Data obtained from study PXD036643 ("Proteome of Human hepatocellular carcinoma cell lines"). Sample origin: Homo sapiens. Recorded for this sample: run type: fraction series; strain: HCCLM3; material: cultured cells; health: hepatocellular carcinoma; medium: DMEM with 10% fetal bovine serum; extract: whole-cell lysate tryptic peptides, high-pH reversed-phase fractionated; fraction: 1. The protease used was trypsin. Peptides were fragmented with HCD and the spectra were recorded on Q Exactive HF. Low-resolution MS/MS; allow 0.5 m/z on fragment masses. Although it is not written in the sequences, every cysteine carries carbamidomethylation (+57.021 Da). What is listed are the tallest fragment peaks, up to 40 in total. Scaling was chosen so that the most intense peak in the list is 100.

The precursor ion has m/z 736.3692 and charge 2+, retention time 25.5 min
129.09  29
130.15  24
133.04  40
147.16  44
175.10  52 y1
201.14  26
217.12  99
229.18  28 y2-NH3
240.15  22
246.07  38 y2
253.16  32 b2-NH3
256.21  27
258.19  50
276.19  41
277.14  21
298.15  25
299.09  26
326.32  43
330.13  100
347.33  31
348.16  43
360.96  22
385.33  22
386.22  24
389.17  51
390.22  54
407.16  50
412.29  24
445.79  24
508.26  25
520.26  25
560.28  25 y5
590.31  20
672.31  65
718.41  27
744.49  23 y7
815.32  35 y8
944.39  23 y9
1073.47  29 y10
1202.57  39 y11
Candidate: LREEEAALGCPAR
P(correct): 99%
Mods: only the fixed ones; Molecular formula: C60H102N20O21S; Calculated monoisotopic mass: 1470.7249 Da; Precursor mass error: -0.7 ppm; Bonds covered: 8 of 12; Source protein: DNA repair protein XRCC3 (XRCC3, O43542); Protein's organism: Homo sapiens; Observed mass: 1470.724 Da; Order not shown by the fragments: L1-R2, A7-L8, G9-P11